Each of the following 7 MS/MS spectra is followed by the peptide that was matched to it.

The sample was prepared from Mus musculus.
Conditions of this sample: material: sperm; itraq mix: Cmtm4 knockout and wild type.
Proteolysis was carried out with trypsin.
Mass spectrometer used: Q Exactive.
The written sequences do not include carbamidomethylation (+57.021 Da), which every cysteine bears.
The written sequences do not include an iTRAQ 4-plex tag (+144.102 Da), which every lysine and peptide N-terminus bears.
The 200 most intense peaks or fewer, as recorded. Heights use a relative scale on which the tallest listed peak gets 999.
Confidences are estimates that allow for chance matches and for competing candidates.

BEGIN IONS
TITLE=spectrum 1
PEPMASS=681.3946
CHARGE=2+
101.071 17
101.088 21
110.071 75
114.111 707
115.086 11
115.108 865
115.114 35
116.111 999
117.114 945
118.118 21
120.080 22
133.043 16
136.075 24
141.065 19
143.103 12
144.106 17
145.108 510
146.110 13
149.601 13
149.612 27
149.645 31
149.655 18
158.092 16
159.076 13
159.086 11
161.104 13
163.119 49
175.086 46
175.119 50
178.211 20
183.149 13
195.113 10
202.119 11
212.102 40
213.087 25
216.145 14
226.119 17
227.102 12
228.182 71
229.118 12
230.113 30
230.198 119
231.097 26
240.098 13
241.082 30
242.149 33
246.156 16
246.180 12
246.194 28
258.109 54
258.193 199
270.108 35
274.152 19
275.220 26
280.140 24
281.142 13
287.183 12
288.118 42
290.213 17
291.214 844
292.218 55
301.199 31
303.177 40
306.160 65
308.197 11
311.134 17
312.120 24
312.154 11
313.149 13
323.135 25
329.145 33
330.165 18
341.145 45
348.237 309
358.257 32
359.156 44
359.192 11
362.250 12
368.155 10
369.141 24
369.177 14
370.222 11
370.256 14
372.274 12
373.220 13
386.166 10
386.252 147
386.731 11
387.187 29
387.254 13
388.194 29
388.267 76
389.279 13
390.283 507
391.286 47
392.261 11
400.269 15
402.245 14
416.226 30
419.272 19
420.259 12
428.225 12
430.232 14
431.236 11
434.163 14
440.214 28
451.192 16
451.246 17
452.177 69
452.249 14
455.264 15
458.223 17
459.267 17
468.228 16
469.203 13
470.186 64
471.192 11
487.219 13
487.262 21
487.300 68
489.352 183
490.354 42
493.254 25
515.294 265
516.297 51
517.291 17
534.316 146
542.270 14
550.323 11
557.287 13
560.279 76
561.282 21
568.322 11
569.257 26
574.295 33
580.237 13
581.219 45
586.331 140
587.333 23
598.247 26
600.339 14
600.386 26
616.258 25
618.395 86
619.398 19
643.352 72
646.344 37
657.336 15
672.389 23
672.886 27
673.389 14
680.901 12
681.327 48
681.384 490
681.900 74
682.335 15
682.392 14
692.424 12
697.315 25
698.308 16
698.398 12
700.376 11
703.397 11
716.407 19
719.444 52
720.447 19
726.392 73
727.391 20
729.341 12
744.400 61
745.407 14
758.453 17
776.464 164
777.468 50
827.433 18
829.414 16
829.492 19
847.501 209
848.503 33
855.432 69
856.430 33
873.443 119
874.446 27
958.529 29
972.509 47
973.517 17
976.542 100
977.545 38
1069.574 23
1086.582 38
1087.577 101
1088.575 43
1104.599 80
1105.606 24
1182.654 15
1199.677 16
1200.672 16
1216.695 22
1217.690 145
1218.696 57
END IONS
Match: IQEAGTEVVK, probability 0.99
Calculated monoisotopic mass: 1360.7806 Da
Precursor mass error: -4.3 ppm
Explained intensity: 71%
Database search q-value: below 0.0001
Protein: Malate dehydrogenase, mitochondrial (Mdh2, P08249)
Species: Mus musculus
Peak identities:
291.214	y1 +K
390.283	y2 +V
489.352	y3 +V
618.395	y4 +E
719.444	y5 +T
776.464	y6 +G
847.501	y7 +A
976.542	y8 +E
1104.599	y9 +Q
258.193	b1 +I
386.252	b2 +Q
515.294	b3 +E
586.331	b4 +A
643.352	b5 +G
744.400	b6 +T
873.443	b7 +E
972.509	b8 +V
372.274	y2-H2O
600.386	y4-H2O
758.453	y6-H2O
829.492	y7-H2O
958.529	y8-H2O
1086.582	y9-H2O
1087.577	y9-NH3
568.322	b4-H2O
726.392	b6-H2O
855.432	b7-H2O
230.198	a1
358.257	a2
487.300	a3
716.407	a6
672.389	prec-H2O²⁺
672.886	prec-NH3²⁺
141.065	int GT-H2O
159.076	int GT
212.102	int AGT-H2O
213.087	int TE-H2O
229.118	int EV
230.113	int AGT
231.097	int TE
240.098	int QE-H2O
258.109	int QE
270.108	int GTE-H2O
288.118	int GTE
311.134	int QEA-H2O
312.154	int TEV-H2O
329.145	int QEA
330.165	int TEV
359.156	int EAGT
386.166	int QEAG
387.187	int GTEV
101.071	imm Q
145.108	cleaved tag
114.111	reporter
115.108	reporter
115.114	reporter
116.111	reporter
117.114	reporter
118.118	reporter M+1
146.110	cleaved tag M+1
292.218	y1 M+1
387.254	b2 M+1
391.286	y2 M+1
490.354	y3 M+1
516.297	b3 M+1
587.333	b4 M+1
619.398	y4 M+1
673.389	prec-NH3²⁺ M+1
720.447	y5 M+1
727.391	b6-H2O M+1
745.407	b6 M+1
777.468	y6 M+1
848.503	y7 M+1
856.430	b7-H2O M+1
874.446	b7 M+1
973.517	b8 M+1
977.545	y8 M+1
1088.575	y9-NH3 M+1
1105.606	y9 M+1

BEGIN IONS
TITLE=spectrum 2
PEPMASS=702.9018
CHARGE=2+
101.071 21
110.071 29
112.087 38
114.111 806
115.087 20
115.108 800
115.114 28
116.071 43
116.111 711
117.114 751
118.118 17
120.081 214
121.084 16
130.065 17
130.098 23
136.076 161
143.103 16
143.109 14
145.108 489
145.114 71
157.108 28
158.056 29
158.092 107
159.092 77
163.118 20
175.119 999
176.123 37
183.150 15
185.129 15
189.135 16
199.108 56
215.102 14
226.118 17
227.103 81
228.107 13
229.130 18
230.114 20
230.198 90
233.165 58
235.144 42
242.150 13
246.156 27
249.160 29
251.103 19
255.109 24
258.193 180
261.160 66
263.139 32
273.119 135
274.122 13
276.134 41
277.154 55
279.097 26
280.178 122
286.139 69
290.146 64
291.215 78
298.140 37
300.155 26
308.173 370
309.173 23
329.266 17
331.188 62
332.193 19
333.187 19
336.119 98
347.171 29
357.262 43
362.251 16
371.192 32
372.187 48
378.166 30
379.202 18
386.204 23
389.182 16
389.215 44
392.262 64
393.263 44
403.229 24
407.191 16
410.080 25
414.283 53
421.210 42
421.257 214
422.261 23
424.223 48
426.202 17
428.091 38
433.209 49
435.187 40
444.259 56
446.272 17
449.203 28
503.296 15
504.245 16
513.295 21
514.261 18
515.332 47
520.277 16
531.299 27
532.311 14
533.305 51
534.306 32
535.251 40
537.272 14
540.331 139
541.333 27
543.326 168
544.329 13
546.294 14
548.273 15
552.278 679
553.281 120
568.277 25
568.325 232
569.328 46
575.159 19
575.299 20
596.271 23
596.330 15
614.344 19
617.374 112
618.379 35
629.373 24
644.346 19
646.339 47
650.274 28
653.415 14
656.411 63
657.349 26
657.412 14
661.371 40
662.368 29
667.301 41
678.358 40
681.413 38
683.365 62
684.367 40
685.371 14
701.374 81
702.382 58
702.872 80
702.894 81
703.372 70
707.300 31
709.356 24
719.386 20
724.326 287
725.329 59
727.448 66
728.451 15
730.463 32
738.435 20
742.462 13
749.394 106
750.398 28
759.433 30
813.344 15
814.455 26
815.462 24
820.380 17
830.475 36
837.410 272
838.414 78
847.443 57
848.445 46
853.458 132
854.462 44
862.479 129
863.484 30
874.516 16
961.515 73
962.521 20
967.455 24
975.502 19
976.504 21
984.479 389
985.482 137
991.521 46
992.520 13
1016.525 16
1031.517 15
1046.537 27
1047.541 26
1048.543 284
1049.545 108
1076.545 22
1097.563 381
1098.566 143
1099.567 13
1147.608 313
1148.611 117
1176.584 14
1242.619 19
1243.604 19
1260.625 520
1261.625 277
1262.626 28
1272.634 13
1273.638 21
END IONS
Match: LVGEIAFQLDR, probability 0.95 / IVGEIAFQLDR, probability 0.05
Calculated monoisotopic mass: 1403.7894 Da
Precursor mass error: -0.3 ppm
Explained intensity: 46%
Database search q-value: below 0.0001
Peak identities, assuming the first:
175.119	y1 +R
290.146	y2 +D
403.229	y3 +L
678.358	y5 +FQ
749.394	y6 +A
862.479	y7 +I
991.521	y8 +E
1048.543	y9 +G
1147.608	y10 +V
258.193	b1 +L
357.262	b2 +V
414.283	b3 +G
543.326	b4 +E
656.411	b5 +I
727.448	b6 +A
874.516	b7 +F
157.108	y1-H2O
158.092	y1-NH3
273.119	y2-NH3
386.204	y3-NH3
514.261	y4-NH3
1031.517	y9-NH3
230.198	a1
329.266	a2
515.332	a4
286.139	int VGE
300.155	int GEI
347.171	int AFQ
371.192	int GEIA
504.245	int FQLD
101.071	imm Q
112.087	imm R-NH3
120.081	imm F
145.108	cleaved tag
114.111	reporter
115.108	reporter
115.114	reporter
116.111	reporter
117.114	reporter
118.118	reporter M+1
121.084	imm F M+1
176.123	y1 M+1
274.122	y2-NH3 M+1
544.329	b4 M+1
657.412	b5 M+1
728.451	b6 M+1
750.398	y6 M+1
863.484	y7 M+1
992.520	y8 M+1
1049.545	y9 M+1
1148.611	y10 M+1

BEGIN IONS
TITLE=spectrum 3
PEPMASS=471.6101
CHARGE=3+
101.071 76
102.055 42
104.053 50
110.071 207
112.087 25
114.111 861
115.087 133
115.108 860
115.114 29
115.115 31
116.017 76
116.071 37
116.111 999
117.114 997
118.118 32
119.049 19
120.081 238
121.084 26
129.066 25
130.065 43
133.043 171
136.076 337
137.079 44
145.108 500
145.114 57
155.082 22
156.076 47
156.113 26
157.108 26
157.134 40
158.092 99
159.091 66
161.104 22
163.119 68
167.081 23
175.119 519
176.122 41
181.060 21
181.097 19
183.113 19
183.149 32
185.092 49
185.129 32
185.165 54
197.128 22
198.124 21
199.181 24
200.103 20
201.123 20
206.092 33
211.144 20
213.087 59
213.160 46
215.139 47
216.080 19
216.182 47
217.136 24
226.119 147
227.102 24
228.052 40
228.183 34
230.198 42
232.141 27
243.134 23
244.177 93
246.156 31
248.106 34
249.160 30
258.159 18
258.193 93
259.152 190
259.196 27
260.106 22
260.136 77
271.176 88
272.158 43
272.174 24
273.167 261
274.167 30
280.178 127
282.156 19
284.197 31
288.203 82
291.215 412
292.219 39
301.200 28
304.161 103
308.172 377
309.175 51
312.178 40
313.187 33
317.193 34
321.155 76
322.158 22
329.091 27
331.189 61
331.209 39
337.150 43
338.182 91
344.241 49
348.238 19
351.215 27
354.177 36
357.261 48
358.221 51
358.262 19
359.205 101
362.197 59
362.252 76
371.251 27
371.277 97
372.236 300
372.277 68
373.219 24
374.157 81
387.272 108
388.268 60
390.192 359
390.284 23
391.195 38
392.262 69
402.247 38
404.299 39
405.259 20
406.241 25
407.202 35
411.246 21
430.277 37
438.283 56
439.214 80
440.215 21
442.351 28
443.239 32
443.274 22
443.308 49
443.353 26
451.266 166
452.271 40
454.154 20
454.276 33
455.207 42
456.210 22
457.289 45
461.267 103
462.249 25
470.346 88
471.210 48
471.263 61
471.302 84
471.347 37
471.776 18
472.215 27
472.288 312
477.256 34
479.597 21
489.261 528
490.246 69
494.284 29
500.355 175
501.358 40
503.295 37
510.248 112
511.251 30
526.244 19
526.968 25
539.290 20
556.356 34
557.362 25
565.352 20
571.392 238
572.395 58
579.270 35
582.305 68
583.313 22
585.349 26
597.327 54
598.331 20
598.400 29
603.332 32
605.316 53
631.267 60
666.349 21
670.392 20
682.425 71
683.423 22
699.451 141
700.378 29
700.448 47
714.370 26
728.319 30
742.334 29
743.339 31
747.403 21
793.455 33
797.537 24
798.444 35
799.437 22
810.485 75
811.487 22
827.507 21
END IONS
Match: NMVPQQALVIR, probability 0.99
Calculated monoisotopic mass: 1411.8091 Da
Precursor mass error: -0.5 ppm
Explained intensity: 46%
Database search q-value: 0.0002
Peak identities:
175.119	y1 +R
288.203	y2 +I
387.272	y3 +V
500.355	y4 +L
571.392	y5 +A
699.451	y6 +Q
827.507	y7 +Q
259.152	b1 +N
390.192	b2 +M
489.261	b3 +V
714.370	b5 +PQ
157.108	y1-H2O
158.092	y1-NH3
271.176	y2-NH3
682.425	y6-NH3
810.485	y7-NH3
454.276	y8-NH3²⁺
362.197	a2
461.267	a3
284.197	int ALV
313.187	int QAL
354.177	int PQQ
101.071	imm Q
104.053	imm M
112.087	imm R-NH3
145.108	cleaved tag
114.111	reporter
115.108	reporter
115.114	reporter
115.115	reporter
116.111	reporter
117.114	reporter
118.118	reporter M+1
176.122	y1 M+1
391.195	b2 M+1
501.358	y4 M+1
572.395	y5 M+1
683.423	y6-NH3 M+1
700.448	y6 M+1
811.487	y7-NH3 M+1

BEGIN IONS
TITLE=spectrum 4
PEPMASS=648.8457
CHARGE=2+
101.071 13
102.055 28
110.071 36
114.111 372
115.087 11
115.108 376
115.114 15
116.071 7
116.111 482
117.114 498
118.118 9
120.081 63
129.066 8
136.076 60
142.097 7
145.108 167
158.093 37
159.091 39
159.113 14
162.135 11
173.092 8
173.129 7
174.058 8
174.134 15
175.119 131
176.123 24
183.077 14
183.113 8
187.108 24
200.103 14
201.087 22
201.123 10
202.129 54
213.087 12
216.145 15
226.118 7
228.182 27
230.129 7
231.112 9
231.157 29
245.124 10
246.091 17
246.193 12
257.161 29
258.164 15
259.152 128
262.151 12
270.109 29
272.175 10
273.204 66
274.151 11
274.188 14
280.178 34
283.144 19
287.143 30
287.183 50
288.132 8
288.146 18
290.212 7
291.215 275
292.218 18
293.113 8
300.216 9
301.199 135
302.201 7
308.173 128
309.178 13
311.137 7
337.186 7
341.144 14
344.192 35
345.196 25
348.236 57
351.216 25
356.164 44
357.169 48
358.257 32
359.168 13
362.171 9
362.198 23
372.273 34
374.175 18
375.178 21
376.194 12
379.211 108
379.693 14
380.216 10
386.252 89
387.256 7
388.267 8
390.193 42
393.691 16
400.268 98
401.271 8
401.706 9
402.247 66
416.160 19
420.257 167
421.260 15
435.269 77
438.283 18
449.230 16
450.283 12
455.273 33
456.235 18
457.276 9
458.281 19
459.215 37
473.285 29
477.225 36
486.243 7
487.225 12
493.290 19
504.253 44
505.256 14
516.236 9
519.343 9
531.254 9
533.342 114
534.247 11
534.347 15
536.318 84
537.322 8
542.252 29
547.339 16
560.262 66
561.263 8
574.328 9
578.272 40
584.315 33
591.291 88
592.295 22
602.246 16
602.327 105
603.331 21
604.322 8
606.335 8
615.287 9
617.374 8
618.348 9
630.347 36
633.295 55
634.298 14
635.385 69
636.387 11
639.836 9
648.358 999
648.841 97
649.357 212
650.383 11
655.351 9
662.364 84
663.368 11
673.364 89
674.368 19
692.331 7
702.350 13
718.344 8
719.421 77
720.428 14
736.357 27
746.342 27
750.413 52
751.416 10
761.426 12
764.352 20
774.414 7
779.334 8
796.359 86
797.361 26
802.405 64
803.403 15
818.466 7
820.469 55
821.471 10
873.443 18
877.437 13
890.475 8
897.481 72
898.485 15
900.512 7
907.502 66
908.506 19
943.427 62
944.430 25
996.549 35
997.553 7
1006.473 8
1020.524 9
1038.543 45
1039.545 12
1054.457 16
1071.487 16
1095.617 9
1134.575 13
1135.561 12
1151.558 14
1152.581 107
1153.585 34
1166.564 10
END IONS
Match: NMSTWIEK, probability 0.99
Calculated monoisotopic mass: 1295.6787 Da
Precursor mass error: -1.5 ppm
Explained intensity: 40%
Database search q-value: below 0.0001
Protein: Cation channel sperm-associated targeting subunit tau (C2cd6, A0A5F8MPU3)
Species: Mus musculus
Peak identities:
291.215	y1 +K
420.257	y2 +E
533.342	y3 +I
719.421	y4 +W
820.469	y5 +T
907.502	y6 +S
1038.543	y7 +M
259.152	b1 +N
390.193	b2 +M
477.225	b3 +S
578.272	b4 +T
764.352	b5 +W
877.437	b6 +I
1006.473	b7 +E
273.204	y1-H2O
274.188	y1-NH3
402.247	y2-H2O
890.475	y6-NH3
1020.524	y7-H2O
459.215	b3-H2O
560.262	b4-H2O
746.342	b5-H2O
231.157	a1
362.198	a2
449.230	a3
736.357	a5
639.836	prec-H2O²⁺
102.055	imm E
159.091	imm W
145.108	cleaved tag
114.111	reporter
115.108	reporter
115.114	reporter
116.111	reporter
117.114	reporter
118.118	reporter M+1
292.218	y1 M+1
421.260	y2 M+1
534.347	y3 M+1
561.263	b4-H2O M+1
720.428	y4 M+1
821.471	y5 M+1
908.506	y6 M+1
1039.545	y7 M+1

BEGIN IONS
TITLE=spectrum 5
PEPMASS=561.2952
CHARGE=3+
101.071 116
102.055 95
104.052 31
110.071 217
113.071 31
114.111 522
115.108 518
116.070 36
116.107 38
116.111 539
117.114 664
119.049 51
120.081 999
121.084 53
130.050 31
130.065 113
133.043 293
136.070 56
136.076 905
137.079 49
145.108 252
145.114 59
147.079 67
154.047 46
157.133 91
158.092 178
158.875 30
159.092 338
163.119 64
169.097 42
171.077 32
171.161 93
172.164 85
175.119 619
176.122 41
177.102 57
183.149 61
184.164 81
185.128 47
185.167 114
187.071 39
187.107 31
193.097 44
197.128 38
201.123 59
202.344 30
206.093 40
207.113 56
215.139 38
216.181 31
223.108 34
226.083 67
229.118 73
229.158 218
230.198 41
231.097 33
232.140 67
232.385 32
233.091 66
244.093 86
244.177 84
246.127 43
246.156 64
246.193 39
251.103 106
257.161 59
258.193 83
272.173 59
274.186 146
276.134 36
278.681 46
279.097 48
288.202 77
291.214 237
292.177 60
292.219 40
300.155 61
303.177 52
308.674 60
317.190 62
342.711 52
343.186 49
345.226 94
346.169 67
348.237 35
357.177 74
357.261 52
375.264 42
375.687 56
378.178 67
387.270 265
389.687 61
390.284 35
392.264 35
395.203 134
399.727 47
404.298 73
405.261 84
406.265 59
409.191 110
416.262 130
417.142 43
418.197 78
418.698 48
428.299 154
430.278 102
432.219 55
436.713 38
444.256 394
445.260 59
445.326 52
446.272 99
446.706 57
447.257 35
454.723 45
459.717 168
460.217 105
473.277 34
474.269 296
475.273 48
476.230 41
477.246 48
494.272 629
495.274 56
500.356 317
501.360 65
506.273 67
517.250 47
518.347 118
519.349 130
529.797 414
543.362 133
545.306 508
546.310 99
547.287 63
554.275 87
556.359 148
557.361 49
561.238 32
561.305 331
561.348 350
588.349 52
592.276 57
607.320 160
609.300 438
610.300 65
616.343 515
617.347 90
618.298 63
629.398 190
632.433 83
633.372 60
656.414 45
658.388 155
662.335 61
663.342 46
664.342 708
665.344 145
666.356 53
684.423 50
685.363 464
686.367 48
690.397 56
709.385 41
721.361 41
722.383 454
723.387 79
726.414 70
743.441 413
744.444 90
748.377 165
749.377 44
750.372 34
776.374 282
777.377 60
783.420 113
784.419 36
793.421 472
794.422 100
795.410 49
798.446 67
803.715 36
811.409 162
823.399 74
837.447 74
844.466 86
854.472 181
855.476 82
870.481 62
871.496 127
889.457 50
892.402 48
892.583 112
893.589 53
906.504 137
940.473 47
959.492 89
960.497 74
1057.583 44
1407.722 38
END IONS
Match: SLEAACLALDVGYR, probability 0.99
Calculated monoisotopic mass: 1680.8627 Da
Precursor mass error: +0.6 ppm
Explained intensity: 39%
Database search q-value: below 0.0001
Peak identities:
175.119	y1 +R
395.203	y3 +GY
494.272	y4 +V
609.300	y5 +D
722.383	y6 +L
793.421	y7 +A
906.504	y8 +L
232.140	b1 +S
345.226	b2 +L
474.269	b3 +E
545.306	b4 +A
616.343	b5 +A
776.374	b6 +C
889.457	b7 +L
158.092	y1-NH3
378.178	y3-NH3
477.246	y4-NH3
592.276	y5-NH3
446.272	a3
588.349	a5
748.377	a6
300.155	int ALD
102.055	imm E
133.043	imm C(cam)
136.076	imm Y
145.108	cleaved tag
114.111	reporter
115.108	reporter
116.107	reporter
116.111	reporter
117.114	reporter
137.079	imm Y M+1
176.122	y1 M+1
475.273	b3 M+1
495.274	y4 M+1
546.310	b4 M+1
610.300	y5 M+1
617.347	b5 M+1
723.387	y6 M+1
749.377	a6 M+1
777.377	b6 M+1
794.422	y7 M+1

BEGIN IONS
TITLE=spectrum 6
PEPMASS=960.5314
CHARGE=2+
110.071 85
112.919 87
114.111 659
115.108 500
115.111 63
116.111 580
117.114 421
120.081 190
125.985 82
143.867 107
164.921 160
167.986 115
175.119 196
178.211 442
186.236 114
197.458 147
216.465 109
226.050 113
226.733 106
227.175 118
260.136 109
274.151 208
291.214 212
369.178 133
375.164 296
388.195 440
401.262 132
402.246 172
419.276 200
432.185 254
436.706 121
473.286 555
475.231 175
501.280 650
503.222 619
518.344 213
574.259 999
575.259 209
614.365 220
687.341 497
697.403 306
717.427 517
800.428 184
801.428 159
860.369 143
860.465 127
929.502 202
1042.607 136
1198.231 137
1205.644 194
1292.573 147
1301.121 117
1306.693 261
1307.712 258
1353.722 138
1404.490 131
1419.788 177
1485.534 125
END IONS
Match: ENLLTYLPDSLTQLR, probability 0.99
Calculated monoisotopic mass: 1919.0486 Da
Precursor mass error: -0.2 ppm
Explained intensity: 45%
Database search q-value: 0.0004
Protein: Leucine-rich repeat-containing protein 1 (Lrrc1, Q80VQ1)
Species: Mus musculus
Peak identities:
175.119	y1 +R
717.427	y6
929.502	y8 +PD
1042.607	y9 +L
1205.644	y10 +Y
1306.693	y11 +T
1419.788	y12 +L
274.151	b1 +E
388.195	b2 +N
501.280	b3 +L
614.365	b4 +L
697.403	b5-H2O
860.465	b6-H2O
473.286	a3
114.111	reporter
115.108	reporter
115.111	reporter
116.111	reporter
117.114	reporter

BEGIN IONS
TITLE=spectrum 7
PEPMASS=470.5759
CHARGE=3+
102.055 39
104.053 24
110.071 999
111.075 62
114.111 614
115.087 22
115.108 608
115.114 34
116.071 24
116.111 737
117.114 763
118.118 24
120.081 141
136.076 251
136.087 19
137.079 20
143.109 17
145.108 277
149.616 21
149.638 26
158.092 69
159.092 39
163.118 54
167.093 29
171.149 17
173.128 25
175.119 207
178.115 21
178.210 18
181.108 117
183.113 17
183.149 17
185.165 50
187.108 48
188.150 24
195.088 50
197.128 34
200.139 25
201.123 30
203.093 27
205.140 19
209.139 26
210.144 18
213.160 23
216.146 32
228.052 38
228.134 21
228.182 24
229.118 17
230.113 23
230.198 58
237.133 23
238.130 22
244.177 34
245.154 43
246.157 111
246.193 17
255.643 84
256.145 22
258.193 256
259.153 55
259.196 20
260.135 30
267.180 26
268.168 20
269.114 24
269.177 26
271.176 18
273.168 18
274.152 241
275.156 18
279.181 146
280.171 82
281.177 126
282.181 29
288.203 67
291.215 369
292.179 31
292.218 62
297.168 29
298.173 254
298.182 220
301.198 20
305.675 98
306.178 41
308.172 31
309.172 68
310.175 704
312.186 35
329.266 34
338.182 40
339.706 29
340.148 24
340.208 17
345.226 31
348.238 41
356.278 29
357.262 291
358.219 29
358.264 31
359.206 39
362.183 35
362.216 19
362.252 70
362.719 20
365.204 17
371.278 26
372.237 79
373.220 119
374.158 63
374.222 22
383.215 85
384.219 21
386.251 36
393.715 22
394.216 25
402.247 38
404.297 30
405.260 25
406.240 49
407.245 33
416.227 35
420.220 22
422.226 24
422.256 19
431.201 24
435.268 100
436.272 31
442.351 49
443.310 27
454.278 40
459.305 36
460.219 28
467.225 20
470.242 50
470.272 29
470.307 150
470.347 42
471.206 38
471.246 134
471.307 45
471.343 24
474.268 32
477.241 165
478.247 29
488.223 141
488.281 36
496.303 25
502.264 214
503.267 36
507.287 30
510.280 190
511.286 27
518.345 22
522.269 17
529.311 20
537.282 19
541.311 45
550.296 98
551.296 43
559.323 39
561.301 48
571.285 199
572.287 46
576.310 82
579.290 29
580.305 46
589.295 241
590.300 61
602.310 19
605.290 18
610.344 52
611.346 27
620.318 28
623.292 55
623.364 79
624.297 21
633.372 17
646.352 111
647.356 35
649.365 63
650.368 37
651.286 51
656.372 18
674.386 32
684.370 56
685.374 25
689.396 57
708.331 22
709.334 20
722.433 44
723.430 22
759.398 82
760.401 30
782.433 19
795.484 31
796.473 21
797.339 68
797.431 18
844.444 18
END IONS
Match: DGNGYISAAELR, probability 0.90
Calculated monoisotopic mass: 1408.7068 Da
Precursor mass error: -0.7 ppm
Explained intensity: 29%
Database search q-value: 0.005
Peak identities:
175.119	y1 +R
288.203	y2 +L
488.281	y4 +AE
559.323	y5 +A
646.352	y6 +S
260.135	b1 +D
431.201	b3 +GN
488.223	b4 +G
651.286	b5 +Y
158.092	y1-NH3
271.176	y2-NH3
470.272	y4-H2O
541.311	y5-H2O
623.292	a5
102.055	imm E
136.076	imm Y
145.108	cleaved tag
114.111	reporter
115.108	reporter
115.114	reporter
116.111	reporter
117.114	reporter
118.118	reporter M+1
137.079	imm Y M+1
624.297	a5 M+1
647.356	y6 M+1